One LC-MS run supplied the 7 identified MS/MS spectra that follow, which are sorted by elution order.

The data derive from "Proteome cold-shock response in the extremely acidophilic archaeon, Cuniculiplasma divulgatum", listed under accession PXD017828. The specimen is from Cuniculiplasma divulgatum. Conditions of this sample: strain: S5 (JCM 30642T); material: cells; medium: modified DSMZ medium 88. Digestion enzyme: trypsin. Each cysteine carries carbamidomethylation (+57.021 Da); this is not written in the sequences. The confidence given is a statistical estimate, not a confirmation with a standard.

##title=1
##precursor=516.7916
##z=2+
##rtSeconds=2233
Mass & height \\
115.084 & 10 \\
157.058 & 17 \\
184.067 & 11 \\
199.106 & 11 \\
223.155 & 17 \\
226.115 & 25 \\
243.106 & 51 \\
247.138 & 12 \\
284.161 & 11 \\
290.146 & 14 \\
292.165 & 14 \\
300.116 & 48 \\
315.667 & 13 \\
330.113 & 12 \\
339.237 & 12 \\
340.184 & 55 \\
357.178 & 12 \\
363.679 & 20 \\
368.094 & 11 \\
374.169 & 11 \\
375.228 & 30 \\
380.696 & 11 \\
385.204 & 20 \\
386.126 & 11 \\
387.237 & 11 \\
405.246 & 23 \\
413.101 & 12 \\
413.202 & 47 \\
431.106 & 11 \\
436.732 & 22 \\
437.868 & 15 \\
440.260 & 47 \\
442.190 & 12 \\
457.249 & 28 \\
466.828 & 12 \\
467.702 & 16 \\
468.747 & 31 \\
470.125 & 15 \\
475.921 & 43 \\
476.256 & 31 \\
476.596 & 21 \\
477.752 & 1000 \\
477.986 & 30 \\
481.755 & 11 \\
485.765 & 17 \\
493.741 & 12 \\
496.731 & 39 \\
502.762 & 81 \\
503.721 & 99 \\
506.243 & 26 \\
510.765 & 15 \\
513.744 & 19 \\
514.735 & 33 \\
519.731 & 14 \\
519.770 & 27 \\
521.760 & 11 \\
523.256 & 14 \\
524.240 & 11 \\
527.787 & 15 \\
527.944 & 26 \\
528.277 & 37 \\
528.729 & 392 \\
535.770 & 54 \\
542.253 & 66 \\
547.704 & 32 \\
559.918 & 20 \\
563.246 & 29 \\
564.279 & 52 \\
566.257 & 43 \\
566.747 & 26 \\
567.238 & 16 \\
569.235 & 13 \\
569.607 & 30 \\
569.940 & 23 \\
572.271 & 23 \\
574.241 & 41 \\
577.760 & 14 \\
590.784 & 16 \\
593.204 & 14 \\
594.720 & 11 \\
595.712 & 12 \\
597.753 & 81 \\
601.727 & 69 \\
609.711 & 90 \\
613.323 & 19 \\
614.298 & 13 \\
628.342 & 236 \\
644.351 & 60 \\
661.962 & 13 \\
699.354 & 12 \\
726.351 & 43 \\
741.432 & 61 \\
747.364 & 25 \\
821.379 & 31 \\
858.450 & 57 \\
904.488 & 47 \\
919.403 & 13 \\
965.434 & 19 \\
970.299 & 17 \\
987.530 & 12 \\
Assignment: KYIPIQDR
Posterior probability: 0.90
Elemental formula: C47H77N13O13
Monoisotopic mass: 1031.5764 Da
Intensity explained: 10%
Bond coverage: 4 of 7
Neutral mass: 1031.569 Da
Order not fixed by the main ion series: P4-Q6, D7-R8
Peaks accounted for: 290.146 [y2] | 292.165 [b2] | 387.237 [b3-18] | 405.246 [b3] | 628.342 [y5] | 741.432 [y6] | 904.488 [y7]

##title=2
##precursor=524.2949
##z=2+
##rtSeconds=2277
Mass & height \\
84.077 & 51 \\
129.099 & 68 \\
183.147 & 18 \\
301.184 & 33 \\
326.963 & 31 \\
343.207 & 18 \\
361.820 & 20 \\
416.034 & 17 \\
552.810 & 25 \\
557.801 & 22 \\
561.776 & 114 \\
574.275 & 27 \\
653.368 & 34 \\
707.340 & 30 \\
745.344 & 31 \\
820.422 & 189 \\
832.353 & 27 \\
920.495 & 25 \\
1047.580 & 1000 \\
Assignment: KVLENYGPK
Posterior probability: 0.90
Elemental formula: C48H78N12O14
Monoisotopic mass: 1046.5760 Da
Intensity explained: 70%
Bond coverage: 3 of 8
Protein match: Uncharacterized protein (CPM_1925, A0A1N5WU17)
Residues: 212-220
Neutral mass: 1046.575 Da
Order not fixed by the main ion series: K1-V2, E4-Y6, G7-K9
Peaks accounted for: 301.184 [y3] | 707.340 [y6] | 820.422 [y7] | 1047.580 [p]

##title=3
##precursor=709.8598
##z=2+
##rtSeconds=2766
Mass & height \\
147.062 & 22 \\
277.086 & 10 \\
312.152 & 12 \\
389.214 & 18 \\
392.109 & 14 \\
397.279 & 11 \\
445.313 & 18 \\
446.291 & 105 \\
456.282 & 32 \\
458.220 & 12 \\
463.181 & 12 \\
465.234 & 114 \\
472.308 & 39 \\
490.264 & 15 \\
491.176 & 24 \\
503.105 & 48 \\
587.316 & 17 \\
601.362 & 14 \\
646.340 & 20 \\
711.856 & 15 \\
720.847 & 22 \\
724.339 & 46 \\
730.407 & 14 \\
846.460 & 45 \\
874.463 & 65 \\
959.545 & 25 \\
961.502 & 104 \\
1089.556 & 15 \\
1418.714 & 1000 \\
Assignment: LSEQSGSEIVDVR
Posterior probability: 0.90
Elemental formula: C58H99N17O24
Monoisotopic mass: 1417.7049 Da
Intensity explained: 66%
Bond coverage: 6 of 12
Neutral mass: 1417.705 Da
Order not fixed by the main ion series: L1-E3, G6-S7, I9-V10, D11-R13
Peaks accounted for: 312.152 [b3-18] | 389.214 [y3] | 458.220 [b4] | 601.362 [y5] | 730.407 [y6] | 874.463 [y8] | 961.502 [y9] | 1089.556 [y10] | 1418.714 [p]

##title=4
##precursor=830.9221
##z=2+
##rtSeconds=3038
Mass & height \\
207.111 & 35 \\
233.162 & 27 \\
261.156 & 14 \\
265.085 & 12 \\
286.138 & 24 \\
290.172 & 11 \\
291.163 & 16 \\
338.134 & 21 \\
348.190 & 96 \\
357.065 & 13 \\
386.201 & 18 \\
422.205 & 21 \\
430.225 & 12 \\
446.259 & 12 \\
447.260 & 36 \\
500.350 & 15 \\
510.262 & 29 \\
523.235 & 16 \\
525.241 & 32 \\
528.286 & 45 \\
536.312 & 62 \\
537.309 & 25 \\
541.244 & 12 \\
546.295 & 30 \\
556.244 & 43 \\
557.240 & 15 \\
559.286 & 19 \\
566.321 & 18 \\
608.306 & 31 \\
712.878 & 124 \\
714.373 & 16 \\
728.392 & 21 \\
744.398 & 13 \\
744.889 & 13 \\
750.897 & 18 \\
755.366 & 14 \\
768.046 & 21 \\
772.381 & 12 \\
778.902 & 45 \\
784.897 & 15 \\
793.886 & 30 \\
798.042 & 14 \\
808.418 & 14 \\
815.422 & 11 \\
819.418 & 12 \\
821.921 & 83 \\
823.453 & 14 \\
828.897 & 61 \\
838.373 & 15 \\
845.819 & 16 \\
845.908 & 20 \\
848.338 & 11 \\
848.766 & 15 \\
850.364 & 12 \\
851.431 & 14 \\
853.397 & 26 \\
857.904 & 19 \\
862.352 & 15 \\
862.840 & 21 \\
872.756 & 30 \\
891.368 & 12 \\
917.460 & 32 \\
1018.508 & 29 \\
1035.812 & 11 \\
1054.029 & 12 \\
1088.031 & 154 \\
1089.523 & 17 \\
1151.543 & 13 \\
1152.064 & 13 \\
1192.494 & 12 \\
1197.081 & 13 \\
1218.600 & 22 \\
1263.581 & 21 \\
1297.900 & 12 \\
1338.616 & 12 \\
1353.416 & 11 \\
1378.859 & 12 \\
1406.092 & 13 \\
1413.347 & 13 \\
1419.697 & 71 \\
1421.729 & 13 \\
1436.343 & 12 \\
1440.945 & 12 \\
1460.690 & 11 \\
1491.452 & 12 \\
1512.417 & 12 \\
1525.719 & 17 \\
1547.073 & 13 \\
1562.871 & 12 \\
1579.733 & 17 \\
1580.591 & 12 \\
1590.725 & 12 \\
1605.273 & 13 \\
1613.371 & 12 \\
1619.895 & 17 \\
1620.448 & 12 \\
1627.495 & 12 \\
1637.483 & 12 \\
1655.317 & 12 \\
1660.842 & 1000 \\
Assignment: QIGGSSLTGDEAVEIGK
Posterior probability: 0.90
Elemental formula: C69H117N19O28
Monoisotopic mass: 1659.8315 Da
Intensity explained: 40%
Bond coverage: 5 of 16
Protein match: 7-cyano-7-deazaguanine synthase (queC, A0A1N5T256)
Residues: 66-82
Neutral mass: 1659.830 Da
Order not fixed by the main ion series: Q1-I2, G3-S5, S6-L7, G9-V13, E14-K17
Peaks accounted for: 422.205 [y8-17(2+)] | 446.259 [y4] | 728.392 [y7-17] | 744.398 [b8] | 821.921 [p-18(2+)] | 917.460 [y9] | 1018.508 [y10] | 1218.600 [y12] | 1419.697 [y15] | 1660.842 [p]

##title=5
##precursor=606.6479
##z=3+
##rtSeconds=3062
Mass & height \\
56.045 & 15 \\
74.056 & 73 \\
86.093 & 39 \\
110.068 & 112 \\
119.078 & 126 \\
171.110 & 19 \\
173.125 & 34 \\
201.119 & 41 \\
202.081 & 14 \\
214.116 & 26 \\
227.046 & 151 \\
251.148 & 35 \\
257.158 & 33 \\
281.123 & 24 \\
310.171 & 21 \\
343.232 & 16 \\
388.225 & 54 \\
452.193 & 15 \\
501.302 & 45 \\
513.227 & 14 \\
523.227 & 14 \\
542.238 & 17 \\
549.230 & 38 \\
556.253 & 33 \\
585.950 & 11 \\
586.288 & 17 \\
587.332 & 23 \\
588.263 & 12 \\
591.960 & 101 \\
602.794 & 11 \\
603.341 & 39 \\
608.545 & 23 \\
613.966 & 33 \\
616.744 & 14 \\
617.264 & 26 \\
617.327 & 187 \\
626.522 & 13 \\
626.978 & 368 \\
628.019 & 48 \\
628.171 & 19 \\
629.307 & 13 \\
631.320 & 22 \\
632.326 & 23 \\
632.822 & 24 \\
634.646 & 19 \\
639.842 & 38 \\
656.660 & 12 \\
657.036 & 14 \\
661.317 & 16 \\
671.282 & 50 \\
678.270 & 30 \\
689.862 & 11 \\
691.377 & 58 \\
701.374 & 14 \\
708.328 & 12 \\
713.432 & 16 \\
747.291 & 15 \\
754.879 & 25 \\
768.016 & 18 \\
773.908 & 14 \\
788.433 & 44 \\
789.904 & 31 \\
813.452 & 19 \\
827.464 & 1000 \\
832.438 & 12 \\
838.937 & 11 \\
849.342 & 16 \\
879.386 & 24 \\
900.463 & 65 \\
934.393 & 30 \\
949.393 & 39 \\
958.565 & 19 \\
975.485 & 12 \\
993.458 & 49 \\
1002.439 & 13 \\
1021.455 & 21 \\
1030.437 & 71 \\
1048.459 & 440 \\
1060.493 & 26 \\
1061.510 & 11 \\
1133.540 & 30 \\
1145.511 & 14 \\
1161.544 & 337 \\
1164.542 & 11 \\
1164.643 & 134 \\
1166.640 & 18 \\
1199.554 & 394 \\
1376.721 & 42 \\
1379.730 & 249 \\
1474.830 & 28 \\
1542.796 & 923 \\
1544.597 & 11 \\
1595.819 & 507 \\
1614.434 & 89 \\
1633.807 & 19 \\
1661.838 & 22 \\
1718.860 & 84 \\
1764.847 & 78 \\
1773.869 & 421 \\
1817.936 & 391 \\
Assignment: VGLINAEKPENLDDYK
Posterior probability: 0.90
Elemental formula: C80H128N20O28
Monoisotopic mass: 1816.9207 Da
Intensity explained: 8%
Bond coverage: 5 of 15
Neutral mass: 1816.922 Da
Order not fixed by the main ion series: L3-N5, A6-K8, P9-D14, Y15-K16
Peaks accounted for: 310.171 [y2] | 661.317 [y11(2+)] | 754.879 [b14(2+)] | 879.386 [y7-17] | 993.458 [y8] | 1376.721 [b13-17] | 1661.838 [y14] | 1718.860 [y15] | 1817.936 [p]

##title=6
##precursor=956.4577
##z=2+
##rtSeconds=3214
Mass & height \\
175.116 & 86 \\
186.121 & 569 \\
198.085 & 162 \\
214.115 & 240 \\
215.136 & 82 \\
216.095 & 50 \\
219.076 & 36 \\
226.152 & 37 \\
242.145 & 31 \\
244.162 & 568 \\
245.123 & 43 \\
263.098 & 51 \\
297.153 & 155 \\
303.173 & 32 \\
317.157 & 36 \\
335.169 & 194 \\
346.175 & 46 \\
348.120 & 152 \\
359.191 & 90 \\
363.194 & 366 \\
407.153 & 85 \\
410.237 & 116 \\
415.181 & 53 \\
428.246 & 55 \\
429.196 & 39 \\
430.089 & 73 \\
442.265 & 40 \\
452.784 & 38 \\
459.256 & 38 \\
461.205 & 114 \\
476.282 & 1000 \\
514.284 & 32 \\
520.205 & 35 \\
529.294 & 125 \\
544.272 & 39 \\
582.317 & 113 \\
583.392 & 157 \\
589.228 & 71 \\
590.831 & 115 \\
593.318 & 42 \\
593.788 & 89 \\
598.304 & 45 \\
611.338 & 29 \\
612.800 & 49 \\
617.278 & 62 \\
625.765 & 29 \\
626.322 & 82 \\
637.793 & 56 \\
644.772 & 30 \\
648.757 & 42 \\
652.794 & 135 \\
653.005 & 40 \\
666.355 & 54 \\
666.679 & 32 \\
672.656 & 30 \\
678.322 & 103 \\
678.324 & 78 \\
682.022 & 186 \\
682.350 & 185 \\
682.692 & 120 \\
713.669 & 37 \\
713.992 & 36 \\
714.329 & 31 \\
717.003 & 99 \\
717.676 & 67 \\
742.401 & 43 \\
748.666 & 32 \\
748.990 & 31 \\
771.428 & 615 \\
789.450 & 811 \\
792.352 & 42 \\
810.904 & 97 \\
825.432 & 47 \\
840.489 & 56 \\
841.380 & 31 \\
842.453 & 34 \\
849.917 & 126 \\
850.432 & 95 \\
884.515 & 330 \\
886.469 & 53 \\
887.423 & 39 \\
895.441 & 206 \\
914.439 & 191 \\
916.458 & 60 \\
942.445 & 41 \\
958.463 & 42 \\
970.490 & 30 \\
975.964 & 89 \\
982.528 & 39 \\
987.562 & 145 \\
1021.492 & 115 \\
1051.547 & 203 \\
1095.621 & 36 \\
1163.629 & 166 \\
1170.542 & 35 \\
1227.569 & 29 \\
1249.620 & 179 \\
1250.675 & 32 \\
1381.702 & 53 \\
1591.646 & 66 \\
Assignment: INNASELEVTYPYDQR
Posterior probability: 0.90
Elemental formula: C83H126N22O30
Monoisotopic mass: 1910.9010 Da
Intensity explained: 3%
Bond coverage: 6 of 15
Protein match: Aldo/keto reductase family oxidoreductase (CPM_1665, A0A1N5W775)
Residues: 310-325
Neutral mass: 1910.901 Da
Order not fixed by the main ion series: I1-L7, E8-V9, P12-D14
Peaks accounted for: 175.116 [y1] | 303.173 [y2] | 678.322 [y5] | 841.380 [y6] | 942.445 [y7] | 970.490 [b9] | 1170.542 [y9]

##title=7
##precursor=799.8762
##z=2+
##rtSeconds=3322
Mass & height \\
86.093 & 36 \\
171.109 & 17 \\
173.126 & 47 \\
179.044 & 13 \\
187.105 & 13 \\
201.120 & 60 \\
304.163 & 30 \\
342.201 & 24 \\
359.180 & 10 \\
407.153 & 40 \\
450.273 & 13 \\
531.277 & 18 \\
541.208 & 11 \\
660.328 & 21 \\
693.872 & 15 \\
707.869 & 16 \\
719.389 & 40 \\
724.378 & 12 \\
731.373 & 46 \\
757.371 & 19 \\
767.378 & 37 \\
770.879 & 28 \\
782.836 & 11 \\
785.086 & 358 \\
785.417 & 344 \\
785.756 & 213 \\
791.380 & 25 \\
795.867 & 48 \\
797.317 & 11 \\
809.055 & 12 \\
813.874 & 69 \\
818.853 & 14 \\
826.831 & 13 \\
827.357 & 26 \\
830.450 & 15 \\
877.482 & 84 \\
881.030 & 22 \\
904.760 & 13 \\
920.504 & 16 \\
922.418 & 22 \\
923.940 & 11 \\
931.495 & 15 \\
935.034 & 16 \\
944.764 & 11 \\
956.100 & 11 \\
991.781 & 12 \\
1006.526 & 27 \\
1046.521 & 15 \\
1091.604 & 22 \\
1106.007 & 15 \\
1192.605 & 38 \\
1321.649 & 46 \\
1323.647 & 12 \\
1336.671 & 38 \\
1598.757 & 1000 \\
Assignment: NYEFNTVAENIER
Posterior probability: 0.90
Elemental formula: C69H103N19O25
Monoisotopic mass: 1597.7372 Da
Intensity explained: 41%
Bond coverage: 7 of 12
Neutral mass: 1597.738 Da
Order not fixed by the main ion series: N1-Y2, F4-N5, E9-I11, E12-R13
Peaks accounted for: 304.163 [y2] | 407.153 [b3] | 660.328 [y5] | 731.373 [y6] | 791.380 [p-17(2+)] | 830.450 [y7] | 922.418 [b8-17] | 931.495 [y8] | 1192.605 [y10] | 1321.649 [y11] | 1598.757 [p]